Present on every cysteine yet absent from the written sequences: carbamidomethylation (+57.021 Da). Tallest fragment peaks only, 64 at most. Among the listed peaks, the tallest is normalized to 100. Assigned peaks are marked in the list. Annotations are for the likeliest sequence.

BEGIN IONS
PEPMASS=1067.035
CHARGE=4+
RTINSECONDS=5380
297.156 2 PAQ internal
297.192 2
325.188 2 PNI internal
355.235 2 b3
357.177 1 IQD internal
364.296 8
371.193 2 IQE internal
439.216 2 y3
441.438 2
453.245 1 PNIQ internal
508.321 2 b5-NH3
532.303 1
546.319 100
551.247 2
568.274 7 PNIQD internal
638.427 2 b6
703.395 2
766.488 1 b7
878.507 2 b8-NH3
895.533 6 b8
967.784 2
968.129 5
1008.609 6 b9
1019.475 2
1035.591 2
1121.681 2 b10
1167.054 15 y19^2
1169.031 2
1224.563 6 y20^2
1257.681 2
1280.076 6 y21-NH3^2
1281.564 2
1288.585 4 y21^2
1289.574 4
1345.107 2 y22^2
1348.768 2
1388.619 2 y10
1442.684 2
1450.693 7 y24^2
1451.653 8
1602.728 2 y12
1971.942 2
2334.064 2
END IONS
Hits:
1. QILLGIQELLN[+0.9840]EPNIQDPAQAEAYTIYCQNRVEYEK 0.45
2. QILLGIQELLNEPNIQDPAQAEAYTIYCQNRVEYEK selected as M+1 0.35
3. QILLGIQELLNEPN[+0.9840]IQDPAQAEAYTIYCQNRVEYEK 0.10
Protein match: SUMO-conjugating enzyme UBC9 (UBE2I, P63279)
Residues: 111-146

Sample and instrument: Derived from Homo sapiens. Experimental condition: strain: U2OS; treatment: hydroxyurea; time: 24 h; extract: His10-SUMO-2 conjugate purification (denaturing). Digestion of the proteins employed trypsin. Dissociation method: HCD.